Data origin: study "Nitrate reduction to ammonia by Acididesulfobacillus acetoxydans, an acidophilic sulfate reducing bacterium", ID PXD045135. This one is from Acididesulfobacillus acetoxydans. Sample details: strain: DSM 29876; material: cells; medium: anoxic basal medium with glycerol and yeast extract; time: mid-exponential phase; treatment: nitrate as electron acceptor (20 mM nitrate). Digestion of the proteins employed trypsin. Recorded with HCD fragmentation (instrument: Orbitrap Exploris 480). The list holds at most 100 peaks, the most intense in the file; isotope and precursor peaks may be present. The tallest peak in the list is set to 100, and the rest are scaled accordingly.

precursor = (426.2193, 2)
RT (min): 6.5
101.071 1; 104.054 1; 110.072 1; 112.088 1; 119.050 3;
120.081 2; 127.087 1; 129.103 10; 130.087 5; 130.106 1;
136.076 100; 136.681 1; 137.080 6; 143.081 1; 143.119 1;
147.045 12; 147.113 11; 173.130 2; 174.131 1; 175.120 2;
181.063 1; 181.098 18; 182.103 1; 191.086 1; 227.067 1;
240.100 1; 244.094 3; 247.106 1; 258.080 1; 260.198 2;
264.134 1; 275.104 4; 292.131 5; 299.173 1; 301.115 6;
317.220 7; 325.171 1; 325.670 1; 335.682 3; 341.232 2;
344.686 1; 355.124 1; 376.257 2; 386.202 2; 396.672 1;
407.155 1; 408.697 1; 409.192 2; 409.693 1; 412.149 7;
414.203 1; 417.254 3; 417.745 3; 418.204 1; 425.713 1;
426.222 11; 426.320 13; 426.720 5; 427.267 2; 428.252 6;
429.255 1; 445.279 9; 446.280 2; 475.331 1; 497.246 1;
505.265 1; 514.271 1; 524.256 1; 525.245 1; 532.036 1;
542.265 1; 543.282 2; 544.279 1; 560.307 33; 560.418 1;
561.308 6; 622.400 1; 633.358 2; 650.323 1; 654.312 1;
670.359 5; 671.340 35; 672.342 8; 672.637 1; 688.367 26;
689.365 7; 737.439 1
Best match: YQDQGLK (high)
Modifications: none
Elemental formula: C37H58N10O13
Calculated monoisotopic mass: 850.4185 Da
Backbone bonds with an ion: 6 of 6
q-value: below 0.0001
Source protein: Copper-exporting P-type ATPase (DEACI_1058, A0A8S0Y287)
Location: 839-845
Precursor neutral mass: 850.424 Da
Stretches of unproven order: none
Peak annotations: {"101.071": "imm(Q)", "129.103": "y_1-H2O", "130.087": "y_1-NH3", "130.106": "y_1-H2O isotope", "136.076": "imm(Y)", "137.080": "imm(Y) isotope", "147.113": "y_1", "244.094": "int QD", "260.198": "y_2", "264.134": "a_2", "275.104": "b_2-NH3", "292.131": "b_2", "299.173": "int QGL", "301.115": "int DQG", "317.220": "y_3", "335.682": "y_6-H2O++", "344.686": "y_6++", "407.155": "b_3", "414.203": "int DQGL", "427.267": "y_4-H2O", "428.252": "y_4-NH3", "429.255": "y_4-NH3 isotope", "445.279": "y_4", "446.280": "y_4 isotope", "543.282": "y_5-NH3", "560.307": "y_5", "561.308": "y_5 isotope", "670.359": "y_6-H2O", "671.340": "y_6-NH3", "672.342": "y_6-NH3 isotope", "688.367": "y_6", "689.365": "y_6 isotope"}